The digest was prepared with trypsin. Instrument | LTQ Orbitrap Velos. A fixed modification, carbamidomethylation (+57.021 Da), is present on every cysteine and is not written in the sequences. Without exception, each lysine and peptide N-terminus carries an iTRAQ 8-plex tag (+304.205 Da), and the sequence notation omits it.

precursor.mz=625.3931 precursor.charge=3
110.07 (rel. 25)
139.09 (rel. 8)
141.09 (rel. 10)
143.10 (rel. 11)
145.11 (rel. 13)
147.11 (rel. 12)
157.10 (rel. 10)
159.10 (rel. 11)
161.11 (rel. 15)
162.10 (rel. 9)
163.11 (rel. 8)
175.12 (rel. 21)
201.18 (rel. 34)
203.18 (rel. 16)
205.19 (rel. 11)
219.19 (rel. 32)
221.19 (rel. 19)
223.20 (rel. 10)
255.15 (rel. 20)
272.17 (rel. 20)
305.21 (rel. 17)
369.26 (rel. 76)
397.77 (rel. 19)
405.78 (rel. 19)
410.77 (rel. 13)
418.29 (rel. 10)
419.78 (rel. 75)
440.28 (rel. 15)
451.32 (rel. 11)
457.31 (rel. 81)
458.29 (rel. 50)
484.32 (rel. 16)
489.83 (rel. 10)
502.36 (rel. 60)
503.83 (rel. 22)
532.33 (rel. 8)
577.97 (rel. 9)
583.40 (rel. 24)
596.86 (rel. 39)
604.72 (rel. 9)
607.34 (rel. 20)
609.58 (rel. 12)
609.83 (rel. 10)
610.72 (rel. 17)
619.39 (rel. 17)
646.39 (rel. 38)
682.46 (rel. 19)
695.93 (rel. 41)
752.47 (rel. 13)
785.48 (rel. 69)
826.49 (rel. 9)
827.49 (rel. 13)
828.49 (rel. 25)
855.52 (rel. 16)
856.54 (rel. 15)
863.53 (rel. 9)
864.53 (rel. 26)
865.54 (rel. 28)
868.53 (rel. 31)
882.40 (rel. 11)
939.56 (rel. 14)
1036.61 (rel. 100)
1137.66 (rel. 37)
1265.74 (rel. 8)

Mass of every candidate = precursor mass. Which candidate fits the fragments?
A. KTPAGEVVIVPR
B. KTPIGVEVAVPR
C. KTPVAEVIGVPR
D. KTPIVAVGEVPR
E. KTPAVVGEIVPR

The answer is A, KTPAGEVVIVPR.

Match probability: 0.99
Fragment annotation: 175.12 [y1] | 272.17 [y2] | 484.32 [y4] | 583.40 [y5] | 682.46 [y6] | 868.53 [y8] | 939.56 [y9] | 1036.61 [y10] | 1137.66 [y11] | 369.26 [b1++] | 419.78 [b2++] | 503.83 [b4++] | 532.33 [b5++] | 596.86 [b6++] | 646.39 [b7++] | 695.93 [b8++] | 752.47 [b9++] | 255.15 [y2-NH3] | 410.77 [b2-H2O++] | 619.39 [precursor-H2O+++]